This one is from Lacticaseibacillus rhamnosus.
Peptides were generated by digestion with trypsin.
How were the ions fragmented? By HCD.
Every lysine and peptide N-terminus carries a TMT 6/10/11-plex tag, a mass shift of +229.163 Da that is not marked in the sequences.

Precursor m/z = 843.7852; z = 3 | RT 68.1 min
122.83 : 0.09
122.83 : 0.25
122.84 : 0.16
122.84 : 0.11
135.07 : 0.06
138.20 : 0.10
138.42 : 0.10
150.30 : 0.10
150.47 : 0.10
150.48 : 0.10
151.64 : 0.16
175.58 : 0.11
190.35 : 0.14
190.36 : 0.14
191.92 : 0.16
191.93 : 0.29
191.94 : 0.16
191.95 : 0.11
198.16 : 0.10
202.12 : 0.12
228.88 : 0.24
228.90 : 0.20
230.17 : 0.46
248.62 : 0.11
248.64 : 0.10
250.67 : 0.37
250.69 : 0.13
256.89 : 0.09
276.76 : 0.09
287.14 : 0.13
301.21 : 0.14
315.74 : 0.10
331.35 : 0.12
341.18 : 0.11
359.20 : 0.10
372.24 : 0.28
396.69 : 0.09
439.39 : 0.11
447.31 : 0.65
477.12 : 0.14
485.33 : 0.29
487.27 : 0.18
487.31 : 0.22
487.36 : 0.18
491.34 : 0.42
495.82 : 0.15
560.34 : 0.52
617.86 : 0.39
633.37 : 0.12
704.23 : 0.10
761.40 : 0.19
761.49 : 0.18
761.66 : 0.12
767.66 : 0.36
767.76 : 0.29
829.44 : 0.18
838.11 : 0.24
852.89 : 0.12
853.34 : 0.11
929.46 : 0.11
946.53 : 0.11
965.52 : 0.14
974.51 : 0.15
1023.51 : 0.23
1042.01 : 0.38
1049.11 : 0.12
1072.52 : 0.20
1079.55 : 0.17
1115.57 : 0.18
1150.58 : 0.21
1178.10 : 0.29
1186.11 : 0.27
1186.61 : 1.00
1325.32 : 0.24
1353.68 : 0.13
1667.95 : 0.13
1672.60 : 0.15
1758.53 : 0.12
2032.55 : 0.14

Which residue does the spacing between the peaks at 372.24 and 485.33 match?
The gap equals 113.09 and corresponds to leucine or isoleucine (L/I), which has a residue mass of 113.08.

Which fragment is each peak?
447.31: y2
560.34: y6^2
230.17: cleaved tag
617.86: y7^2
1042.01: b15^2
485.33: b3
372.24: b2
838.11: p-17^3
487.31: y5-17^2
1079.55: y15^2
495.82: y5^2
301.21: b1
633.37: y4

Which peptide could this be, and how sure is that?
AAISTYEQSDDEKADAK
Confidence in the match: near certain

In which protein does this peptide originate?
UvrABC system protein B (uvrB, A0AAX0K4U5), residues 601 to 617.

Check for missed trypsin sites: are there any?
1, located after K13.

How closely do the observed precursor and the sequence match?
The error is +4.9 ppm, given a calculated m/z of 843.7811.